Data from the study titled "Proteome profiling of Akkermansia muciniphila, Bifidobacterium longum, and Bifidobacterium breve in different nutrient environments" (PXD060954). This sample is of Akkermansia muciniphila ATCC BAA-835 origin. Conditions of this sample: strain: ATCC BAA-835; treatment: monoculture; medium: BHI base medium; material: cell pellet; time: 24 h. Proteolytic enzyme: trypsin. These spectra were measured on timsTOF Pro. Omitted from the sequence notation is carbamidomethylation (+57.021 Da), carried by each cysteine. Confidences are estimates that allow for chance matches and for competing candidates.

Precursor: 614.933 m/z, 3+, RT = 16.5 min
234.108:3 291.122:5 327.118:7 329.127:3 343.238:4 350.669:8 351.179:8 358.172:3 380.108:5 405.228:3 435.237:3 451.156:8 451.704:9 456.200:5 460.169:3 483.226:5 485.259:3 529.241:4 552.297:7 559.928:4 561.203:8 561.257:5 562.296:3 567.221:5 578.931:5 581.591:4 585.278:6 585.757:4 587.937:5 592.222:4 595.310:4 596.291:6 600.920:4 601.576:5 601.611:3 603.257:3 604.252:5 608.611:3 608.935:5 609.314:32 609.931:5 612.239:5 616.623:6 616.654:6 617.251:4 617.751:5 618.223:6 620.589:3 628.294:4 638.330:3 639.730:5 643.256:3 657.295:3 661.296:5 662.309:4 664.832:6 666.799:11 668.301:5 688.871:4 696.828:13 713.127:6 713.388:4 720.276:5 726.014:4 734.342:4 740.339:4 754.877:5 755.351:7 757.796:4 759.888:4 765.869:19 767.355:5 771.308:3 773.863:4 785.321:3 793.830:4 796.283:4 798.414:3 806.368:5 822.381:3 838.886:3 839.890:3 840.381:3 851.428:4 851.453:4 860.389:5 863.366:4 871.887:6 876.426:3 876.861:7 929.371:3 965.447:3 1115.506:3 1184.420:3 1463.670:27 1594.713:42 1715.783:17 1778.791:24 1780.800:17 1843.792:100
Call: TMM(ox)AAAHM(ox)DEIGFMVR - 55%; alternatively TM(ox)MAAAHM(ox)DEIGFMVR - 35%
Protein: Peptidase M42 family protein (Amuc_0867, B2UQG5)
Organism: Akkermansia muciniphila
Marked peaks (best match): 405.228 (y3), 552.297 (y4), 609.314 (y5), 851.453 (y7), 661.296 (y11^2), 696.828 (y12^2), 1463.670 (y13), 561.203 (b10^2), 617.751 (b11^2), 785.321 (b14^2), 529.241 (b6-64), 608.935 (precursor-18^3)